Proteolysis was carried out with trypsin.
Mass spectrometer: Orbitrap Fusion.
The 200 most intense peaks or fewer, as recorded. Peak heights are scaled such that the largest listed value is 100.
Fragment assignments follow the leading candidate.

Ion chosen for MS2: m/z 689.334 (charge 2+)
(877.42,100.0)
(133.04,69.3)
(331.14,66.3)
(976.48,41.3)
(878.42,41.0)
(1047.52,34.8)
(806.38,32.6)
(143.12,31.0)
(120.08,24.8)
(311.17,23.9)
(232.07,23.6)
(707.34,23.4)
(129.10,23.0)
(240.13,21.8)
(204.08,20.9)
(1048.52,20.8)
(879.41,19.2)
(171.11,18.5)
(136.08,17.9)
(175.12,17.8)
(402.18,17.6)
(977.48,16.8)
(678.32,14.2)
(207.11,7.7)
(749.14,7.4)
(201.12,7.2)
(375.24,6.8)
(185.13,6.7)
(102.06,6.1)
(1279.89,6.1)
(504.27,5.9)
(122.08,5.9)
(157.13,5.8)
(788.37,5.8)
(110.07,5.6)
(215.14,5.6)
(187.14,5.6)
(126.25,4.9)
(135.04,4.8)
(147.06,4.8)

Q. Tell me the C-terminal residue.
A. The residue is arginine (R).

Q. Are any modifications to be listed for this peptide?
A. Yes. Modification list: carbamidomethylation on C3 and propionamide on C8.

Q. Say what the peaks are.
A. 175.12 y1+, 375.24 y3+, 504.27 y4+, 678.32 y5+, 806.38 y6+, 877.42 y7+, 976.48 y8+, 1047.52 y9+, 171.11 b2+, 331.14 b3+, 402.18 b4+, 788.37 y6-H2O+, 143.12 a2+, 201.12 int(SL), 204.08 int(C[+57.0215]A-CO), 232.07 int(C[+57.0215]A), 102.06 Imm-E, 133.04 Imm-C(cam), 878.42 y7+ isotope, 977.48 y8+ isotope, 1048.52 y9+ isotope

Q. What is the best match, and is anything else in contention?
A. GLC[+57.0215]AVAQC[+71.0371]ESLR
Confidence in the match: 90%

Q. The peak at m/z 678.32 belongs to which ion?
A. The peak at m/z 678.32 comes from y5+, that is, the last 5 residues (CESLR), charge 1+.